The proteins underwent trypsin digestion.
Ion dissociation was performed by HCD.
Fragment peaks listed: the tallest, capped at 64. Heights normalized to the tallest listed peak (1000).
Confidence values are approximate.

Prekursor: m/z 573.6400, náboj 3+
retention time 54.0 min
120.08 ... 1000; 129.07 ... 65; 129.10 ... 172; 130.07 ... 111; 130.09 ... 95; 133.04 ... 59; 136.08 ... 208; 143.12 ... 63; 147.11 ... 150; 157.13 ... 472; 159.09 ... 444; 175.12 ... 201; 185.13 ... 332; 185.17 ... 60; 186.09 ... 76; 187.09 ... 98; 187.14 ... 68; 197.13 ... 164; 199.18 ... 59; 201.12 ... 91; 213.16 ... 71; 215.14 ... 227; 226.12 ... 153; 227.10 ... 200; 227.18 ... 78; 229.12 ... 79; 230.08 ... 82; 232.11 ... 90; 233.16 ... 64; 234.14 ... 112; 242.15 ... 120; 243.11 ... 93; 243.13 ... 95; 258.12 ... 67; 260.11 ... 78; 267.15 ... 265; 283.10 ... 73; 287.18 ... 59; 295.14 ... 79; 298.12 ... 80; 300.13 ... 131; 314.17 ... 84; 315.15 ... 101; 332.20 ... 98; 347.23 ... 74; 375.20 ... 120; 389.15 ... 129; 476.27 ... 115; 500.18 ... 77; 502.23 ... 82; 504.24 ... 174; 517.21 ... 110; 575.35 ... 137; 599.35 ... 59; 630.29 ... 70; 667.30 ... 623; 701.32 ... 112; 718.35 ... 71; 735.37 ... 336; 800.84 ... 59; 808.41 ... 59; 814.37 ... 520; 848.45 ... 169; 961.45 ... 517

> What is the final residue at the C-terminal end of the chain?
Lysine (K)

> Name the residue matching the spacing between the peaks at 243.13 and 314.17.
For a gap of 71.04, the match is alanine (A), with residue mass 71.04.

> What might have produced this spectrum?
* ELALQTSQIC[Carbamidomethyl]VELSK (near certain)

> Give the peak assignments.
ion	m/z
y6	735.37
a2	215.14
y1-H2O	129.10
y7	848.45
y1	147.11
y5	575.35
y4	476.27
y2	234.14
y1-NH3	130.09
b2	243.13
b3	314.17
y3	347.23
Imm-C(cam)	133.04
Looks chimeric with: ALFFYEAER (2+), giving y1 175.12, b2 185.13, b3 332.20, y3 375.20, y4 504.24, y5 667.30, y6 814.37, y7 961.45